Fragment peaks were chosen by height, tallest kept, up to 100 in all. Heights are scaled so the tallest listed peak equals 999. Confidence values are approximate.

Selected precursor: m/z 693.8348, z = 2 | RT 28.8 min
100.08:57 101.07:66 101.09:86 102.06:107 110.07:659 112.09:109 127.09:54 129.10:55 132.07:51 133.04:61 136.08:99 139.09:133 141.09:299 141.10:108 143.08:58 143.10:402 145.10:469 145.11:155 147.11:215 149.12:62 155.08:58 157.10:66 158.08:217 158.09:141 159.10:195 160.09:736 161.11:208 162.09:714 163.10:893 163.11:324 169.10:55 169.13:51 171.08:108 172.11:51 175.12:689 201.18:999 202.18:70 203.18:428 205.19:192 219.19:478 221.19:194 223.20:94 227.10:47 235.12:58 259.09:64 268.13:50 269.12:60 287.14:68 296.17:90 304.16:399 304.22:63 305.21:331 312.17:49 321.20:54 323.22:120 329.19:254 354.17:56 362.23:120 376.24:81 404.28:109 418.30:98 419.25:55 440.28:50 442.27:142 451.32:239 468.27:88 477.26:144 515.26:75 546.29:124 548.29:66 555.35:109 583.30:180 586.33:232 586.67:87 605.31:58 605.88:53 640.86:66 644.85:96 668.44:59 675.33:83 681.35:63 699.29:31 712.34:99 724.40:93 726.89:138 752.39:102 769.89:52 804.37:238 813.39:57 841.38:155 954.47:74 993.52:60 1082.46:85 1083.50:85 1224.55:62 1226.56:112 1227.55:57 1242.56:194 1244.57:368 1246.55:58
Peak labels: E immonium = 102.06; R-NH3 immonium = 112.09; Y immonium = 136.08; y1-NH3 = 158.09; y1 = 175.12; y2-NH3 = 287.14; y2 = 304.16; a1 = 440.28; b1 = 468.27; y4 = 546.29; b2 = 583.30; y5 = 675.33; b3 = 712.34; y6 = 804.37; a4 = 813.39; b4 = 841.38; b5 = 954.47; b6 = 1083.50
Proposed peptide: [iTRAQ8plex]-YDEELEER [99%]
Calculated mass: 1385.6617 Da; Mass error: -4.8 ppm; Matched intensity: 17%; Bond coverage: 7 of 7; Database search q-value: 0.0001; Precursor neutral mass: 1385.655 Da

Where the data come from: This sample is of Homo sapiens origin. Sample conditions: material: uterosacral ligament connective tissue. Protease used: trypsin. The peptides were measured on Q Exactive.